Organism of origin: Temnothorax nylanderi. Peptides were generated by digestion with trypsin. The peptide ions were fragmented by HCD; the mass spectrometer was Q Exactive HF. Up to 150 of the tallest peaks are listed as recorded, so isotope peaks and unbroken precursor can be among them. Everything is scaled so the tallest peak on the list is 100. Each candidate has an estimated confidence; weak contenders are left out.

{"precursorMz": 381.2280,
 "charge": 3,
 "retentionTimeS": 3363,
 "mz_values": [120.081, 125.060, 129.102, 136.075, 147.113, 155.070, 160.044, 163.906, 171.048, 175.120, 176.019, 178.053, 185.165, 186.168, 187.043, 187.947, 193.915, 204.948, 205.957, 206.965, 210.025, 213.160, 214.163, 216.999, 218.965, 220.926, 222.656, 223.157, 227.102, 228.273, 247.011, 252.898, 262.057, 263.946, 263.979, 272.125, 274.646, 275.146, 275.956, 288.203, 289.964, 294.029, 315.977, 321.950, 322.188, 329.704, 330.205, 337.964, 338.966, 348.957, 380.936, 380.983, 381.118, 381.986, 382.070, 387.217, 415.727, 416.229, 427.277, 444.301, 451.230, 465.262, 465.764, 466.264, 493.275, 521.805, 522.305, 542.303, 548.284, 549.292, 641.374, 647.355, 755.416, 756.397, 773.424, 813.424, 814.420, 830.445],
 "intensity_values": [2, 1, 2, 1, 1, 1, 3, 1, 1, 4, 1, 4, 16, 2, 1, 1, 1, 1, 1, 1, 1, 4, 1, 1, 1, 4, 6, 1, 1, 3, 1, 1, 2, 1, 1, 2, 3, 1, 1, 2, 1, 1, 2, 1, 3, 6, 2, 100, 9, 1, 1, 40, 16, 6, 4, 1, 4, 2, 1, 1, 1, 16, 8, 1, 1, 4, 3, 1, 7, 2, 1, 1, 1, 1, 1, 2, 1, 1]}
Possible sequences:
- VLVGDVDLRR, probability 99%
Precursor mass error: +0.6 ppm; Order taken from the database: V6-D7, L8-R9
Annotation: 175.120 = y1; 185.165 = a2; 186.168 = a2 iso1; 213.160 = b2; 214.163 = b2 iso1; 222.656 = y3²⁺; 223.157 = y3²⁺ iso1; 272.125 = VGD internal; 329.704 = y5²⁺; 330.205 = y5²⁺ iso1; 387.217 = y6²⁺; 415.727 = y7²⁺; 416.229 = y7²⁺ iso1; 427.277 = y3-NH3; 444.301 = y3; 465.262 = y8²⁺; 465.764 = y8²⁺ iso1; 466.264 = y8²⁺ iso2; 521.805 = y9²⁺; 522.305 = y9²⁺ iso1; 542.303 = y4-NH3; 641.374 = y5-NH3; 755.416 = y6-H2O; 756.397 = y6-NH3; 773.424 = y6; 813.424 = y7-NH3; 814.420 = y7-NH3 iso1; 830.445 = y7